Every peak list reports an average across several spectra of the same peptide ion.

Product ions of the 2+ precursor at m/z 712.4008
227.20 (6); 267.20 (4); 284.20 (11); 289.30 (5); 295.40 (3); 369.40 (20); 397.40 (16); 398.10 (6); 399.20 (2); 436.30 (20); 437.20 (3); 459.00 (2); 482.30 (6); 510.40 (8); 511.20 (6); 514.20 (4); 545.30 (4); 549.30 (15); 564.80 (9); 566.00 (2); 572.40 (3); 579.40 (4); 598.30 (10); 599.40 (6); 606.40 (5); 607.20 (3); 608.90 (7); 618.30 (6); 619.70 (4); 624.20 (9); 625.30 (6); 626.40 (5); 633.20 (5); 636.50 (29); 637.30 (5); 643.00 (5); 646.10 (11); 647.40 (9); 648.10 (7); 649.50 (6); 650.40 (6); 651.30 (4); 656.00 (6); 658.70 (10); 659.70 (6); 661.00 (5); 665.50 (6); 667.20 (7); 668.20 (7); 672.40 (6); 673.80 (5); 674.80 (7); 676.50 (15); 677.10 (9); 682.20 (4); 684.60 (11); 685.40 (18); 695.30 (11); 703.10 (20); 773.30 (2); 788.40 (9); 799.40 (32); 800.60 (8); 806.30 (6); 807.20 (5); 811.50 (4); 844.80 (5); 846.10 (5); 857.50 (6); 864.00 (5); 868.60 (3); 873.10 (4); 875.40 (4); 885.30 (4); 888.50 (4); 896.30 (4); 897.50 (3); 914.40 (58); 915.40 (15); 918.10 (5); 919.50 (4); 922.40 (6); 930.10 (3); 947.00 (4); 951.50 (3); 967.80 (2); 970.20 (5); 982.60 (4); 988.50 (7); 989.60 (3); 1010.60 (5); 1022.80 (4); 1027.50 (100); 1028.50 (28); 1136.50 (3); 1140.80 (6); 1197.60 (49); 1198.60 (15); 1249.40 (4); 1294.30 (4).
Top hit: IIGIIDYSLFNR
Confidence in the match: near certain
Modified residues: none; Matched intensity: 52%; Taxon: Schizosaccharomyces pombe; Residues whose order the peaks leave open: N11-R12
Peaks accounted for: {"y8": 1027.50, "y7": 914.40, "y10": 1197.60, "y6": 799.40, "y5": 636.50, "y8 M+1": 1028.50, "y3": 436.30, "a4": 369.40, "b4": 397.40, "y10 M+1": 1198.60, "y7 M+1": 915.40, "y4": 549.30, "b3": 284.20, "b7": 788.40, "y6 M+1": 800.60, "b5": 510.40, "b9": 988.50, "y5-H2O": 618.30, "b8-H2O": 857.50, "b2": 227.20, "a5": 482.30, "y2": 289.30, "b8": 875.40, "b9 M+1": 989.60, "y3 M+1": 437.20}

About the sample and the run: This one is from Schizosaccharomyces pombe. Fragmentation by CID. Fragment m/z values are accurate only to about 0.5.